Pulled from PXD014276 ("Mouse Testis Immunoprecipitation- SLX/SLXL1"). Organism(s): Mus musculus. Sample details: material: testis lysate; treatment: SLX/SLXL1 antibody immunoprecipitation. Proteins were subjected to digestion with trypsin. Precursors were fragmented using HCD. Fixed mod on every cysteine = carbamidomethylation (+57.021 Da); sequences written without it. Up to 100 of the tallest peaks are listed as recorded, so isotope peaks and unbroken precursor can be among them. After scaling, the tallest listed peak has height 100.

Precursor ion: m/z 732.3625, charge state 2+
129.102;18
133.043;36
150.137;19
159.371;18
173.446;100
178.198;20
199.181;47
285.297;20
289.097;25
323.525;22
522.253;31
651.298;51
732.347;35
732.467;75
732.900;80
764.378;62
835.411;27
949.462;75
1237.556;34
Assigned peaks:
y9: 949.462
y7: 764.378
y6: 651.298
a2: 199.181
immonium C(cam): 133.043
y11: 1237.556
y5: 522.253
y8: 835.411
CQ internal: 289.097
y1-H2O: 129.102
Rank 1: LLCQNAIENSSSK (99%)
Modified residues: only the fixed ones | Molecular formula: C59H102N18O23S | Precursor error: +1.3 ppm | Bond coverage: 6 of 12 | Species: Mus musculus